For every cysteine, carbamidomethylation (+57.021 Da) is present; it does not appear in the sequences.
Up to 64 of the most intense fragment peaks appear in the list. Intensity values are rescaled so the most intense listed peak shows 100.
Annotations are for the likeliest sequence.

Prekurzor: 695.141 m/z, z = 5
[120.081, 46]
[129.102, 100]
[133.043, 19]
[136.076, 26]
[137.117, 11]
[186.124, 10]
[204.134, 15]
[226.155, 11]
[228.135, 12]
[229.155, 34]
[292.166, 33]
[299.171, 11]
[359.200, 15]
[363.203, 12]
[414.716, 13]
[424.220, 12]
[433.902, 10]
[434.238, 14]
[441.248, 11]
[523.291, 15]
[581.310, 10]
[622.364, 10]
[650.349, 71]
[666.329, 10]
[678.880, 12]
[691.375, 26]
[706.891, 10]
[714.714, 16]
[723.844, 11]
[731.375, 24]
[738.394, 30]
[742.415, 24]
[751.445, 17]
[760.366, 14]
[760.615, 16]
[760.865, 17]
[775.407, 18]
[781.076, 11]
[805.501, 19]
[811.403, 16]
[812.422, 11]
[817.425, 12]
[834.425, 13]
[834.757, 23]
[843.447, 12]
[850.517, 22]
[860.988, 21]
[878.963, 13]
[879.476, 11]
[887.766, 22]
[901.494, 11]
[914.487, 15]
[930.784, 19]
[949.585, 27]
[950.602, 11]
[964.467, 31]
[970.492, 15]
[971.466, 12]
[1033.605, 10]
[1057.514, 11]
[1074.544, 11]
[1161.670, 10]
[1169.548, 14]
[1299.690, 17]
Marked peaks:
204.134 → y2 +GK
359.200 → y6^2
1074.544 → y9 +LDE
1299.690 → y11 +PK
650.349 → y11^2
433.902 → y11^3
706.891 → y12^2 +L
843.447 → y14^2 +CL
878.963 → y15^2 +A
914.487 → y16^2 +A
714.714 → y19^3 +ADK
738.394 → y20^3 +A
781.076 → y21^3 +Q
834.425 → y22^3 +C
887.766 → y23^3 +C
930.784 → y24^3 +E
964.467 → y25^3 +T
292.166 → b2 +YK
363.203 → b3 +A
434.238 → b4 +A
581.310 → b5 +F
811.403 → b7 +TE
129.102 → y1-H2O
186.124 → y2-H2O
414.716 → y7-H2O^2
1057.514 → y9-NH3
226.155 → int(PK)
120.081 → Imm-F
133.043 → Imm-C(cam)
136.076 → Imm-Y
834.757 → y22^3 iso1
Best candidate: YKAAFTECCQAADKAACLLPKLDELRDEGK, 99%
Modified residues: only the fixed ones
Formula: C148H239N41O49S3
Calculated monoisotopic mass: 3470.6632 Da
Bonds covered: 18 of 29
Protein: Albumin (ALB, P02768)
Location: 185-214
Protein's organism: Homo sapiens
Precursor neutral mass: 3470.669 Da

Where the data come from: Sample from Homo sapiens. Experimental condition: material: prostate tissue, FFPE radical prostatectomy; extract: whole cell protein extract, FASP digest; method: super-SILAC spike-in, SAX fractionation, Q Exactive. The protease here was trypsin. Fragmented by HCD.